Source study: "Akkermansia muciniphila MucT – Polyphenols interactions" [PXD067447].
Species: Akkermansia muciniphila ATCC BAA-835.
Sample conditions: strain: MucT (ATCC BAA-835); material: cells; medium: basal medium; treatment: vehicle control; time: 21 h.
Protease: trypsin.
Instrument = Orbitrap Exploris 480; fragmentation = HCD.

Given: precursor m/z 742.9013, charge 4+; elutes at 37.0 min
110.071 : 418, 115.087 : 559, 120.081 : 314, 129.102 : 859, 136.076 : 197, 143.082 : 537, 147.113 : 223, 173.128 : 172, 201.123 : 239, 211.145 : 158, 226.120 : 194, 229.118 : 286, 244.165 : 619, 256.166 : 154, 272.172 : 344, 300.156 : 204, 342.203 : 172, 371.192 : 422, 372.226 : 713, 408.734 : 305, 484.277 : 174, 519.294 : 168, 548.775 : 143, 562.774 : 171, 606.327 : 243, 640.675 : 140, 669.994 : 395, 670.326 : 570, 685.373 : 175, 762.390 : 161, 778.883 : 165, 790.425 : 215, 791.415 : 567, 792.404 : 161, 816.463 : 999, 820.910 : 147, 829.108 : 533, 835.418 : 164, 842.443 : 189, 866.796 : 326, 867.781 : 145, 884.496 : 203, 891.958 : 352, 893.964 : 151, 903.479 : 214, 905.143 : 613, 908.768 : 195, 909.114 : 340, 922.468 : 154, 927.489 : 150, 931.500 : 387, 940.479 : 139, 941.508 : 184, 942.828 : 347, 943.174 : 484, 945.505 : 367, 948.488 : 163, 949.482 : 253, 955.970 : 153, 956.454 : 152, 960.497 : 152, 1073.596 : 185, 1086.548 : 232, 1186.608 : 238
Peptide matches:
1. AALDLLSLHDERGMPYLKEPLSFPQK [strong]
Mods: none
Formula: C135H214N34O39S
Calculated monoisotopic mass: 2967.5528 Da
Cleavages seen: 16 of 25
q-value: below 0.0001
Protein: Sel1 domain protein repeat-containing protein (Amuc_2163, B2UPU2)
Precursor neutral mass: 2967.576 Da
Order not shown by the fragments: H9-D10, E11-Y16, P20-L21, P24-Q25
Ion assignments:
110.071 : 418 H immonium, 115.087 : 559 a2, 120.081 : 314 F immonium, 129.102 : 859 y1-H2O, 136.076 : 197 Y immonium, 143.082 : 537 b2, 147.113 : 223 y1, 173.128 : 172 internal LS-CO, 201.123 : 239 internal LS, 211.145 : 158 internal PL, 226.120 : 194 internal PQ, 229.118 : 286 internal LD, 244.165 : 619 ?, 256.166 : 154 b3, 272.172 : 344 ?, 300.156 : 204 internal ALD, 342.203 : 172 internal LDL, 371.192 : 422 b4, 372.226 : 713 y3, 408.734 : 305 y7++, 484.277 : 174 b5, 519.294 : 168 y4, 548.775 : 143 ?, 562.774 : 171 ?, 606.327 : 243 y5, 640.675 : 140 y16+++, 669.994 : 395 ?, 670.326 : 570 ?, 685.373 : 175 ?, 762.390 : 161 y19+++, 778.883 : 165 ?, 790.425 : 215 ?, 791.415 : 567 y20+++, 792.404 : 161 ?, 816.463 : 999 y7, 820.910 : 147 ?, 829.108 : 533 y21+++, 835.418 : 164 ?, 842.443 : 189 ?, 866.796 : 326 y22+++, 867.781 : 145 ?, 884.496 : 203 ?, 891.958 : 352 b16++, 893.964 : 151 ?, 903.479 : 214 ?, 905.143 : 613 y23+++, 908.768 : 195 ?, 909.114 : 340 ?, 922.468 : 154 ?, 927.489 : 150 y8-H2O, 931.500 : 387 ?, 940.479 : 139 ?, 941.508 : 184 ?, 942.828 : 347 y24+++, 943.174 : 484 ?, 945.505 : 367 y8, 948.488 : 163 b17++, 949.482 : 253 ?, 955.970 : 153 ?, 956.454 : 152 ?, 960.497 : 152 y16++, 1073.596 : 185 y9, 1086.548 : 232 y18++, 1186.608 : 238 y20++